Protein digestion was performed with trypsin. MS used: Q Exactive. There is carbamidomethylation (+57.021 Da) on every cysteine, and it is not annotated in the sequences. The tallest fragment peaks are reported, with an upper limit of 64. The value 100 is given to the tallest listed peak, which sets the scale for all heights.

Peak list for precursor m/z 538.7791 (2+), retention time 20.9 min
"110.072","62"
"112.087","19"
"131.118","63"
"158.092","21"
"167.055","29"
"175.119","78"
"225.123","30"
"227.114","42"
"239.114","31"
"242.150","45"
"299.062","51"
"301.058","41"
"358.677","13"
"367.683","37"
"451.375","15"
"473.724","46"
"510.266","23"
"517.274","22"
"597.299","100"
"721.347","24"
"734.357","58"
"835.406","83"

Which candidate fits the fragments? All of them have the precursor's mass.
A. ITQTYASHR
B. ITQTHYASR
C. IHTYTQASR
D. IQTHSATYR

Candidate D. Matched b and y ion counts: 3 for A, 3 for B, 1 for C and 7 for D.

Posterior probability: 99%
Marked peaks:
m/z 175.119: y1
m/z 510.266: y4
m/z 597.299: y5
m/z 734.357: y6
m/z 367.683: y6++
m/z 835.406: y7
m/z 242.150: b2
m/z 158.092: y1-NH3
m/z 358.677: y6-H2O++
m/z 473.724: y8-NH3++
m/z 225.123: b2-NH3
m/z 239.114: int. TH
m/z 110.072: imm. H
m/z 112.087: imm. R-NH3